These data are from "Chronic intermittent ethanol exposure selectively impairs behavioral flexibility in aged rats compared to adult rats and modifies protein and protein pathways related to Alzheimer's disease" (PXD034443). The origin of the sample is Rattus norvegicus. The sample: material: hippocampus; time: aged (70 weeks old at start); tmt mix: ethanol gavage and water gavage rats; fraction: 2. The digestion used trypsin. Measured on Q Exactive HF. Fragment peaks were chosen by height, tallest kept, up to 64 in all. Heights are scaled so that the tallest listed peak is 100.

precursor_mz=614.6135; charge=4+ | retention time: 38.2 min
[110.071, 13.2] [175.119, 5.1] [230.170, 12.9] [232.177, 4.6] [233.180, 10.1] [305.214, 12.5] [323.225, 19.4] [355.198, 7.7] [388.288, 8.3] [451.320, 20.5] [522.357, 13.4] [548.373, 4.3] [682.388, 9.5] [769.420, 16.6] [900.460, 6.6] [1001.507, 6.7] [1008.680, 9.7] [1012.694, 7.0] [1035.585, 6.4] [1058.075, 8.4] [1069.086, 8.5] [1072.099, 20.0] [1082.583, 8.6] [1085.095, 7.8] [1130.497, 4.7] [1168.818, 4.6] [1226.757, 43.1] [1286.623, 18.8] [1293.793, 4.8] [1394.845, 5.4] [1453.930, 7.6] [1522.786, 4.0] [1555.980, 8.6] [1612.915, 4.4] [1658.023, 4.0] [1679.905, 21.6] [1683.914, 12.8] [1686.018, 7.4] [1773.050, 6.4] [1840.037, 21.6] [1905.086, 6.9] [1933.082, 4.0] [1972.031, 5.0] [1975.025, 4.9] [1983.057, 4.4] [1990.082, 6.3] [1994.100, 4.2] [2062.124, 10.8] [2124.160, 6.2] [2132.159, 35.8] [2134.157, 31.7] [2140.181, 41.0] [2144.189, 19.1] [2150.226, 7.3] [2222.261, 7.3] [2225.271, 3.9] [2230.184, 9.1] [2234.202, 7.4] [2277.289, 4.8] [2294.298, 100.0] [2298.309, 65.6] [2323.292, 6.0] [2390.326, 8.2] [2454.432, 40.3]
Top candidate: (tmtpro)-K(tmtpro)K(tmtpro)PGMTMSC(cam)AK(tmtpro), probability 90%
Formula: C82[13C]28H191N19[15N]8O27S3; Theoretical neutral mass: 2454.4267 Da; Backbone bonds with an ion: 7 of 10; Species: Rattus norvegicus; Measured neutral mass: 2454.425 Da; Order taken from the database: K1-K2, P3-M5
Assigned peaks: 451.320 [y1+], 1286.623 [y9+], 769.420 [y4+], 522.357 [y2+], 305.214 [intact tag], 682.388 [y3+], 1555.980 [b6+], 1001.507 [y6+], 900.460 [y5+]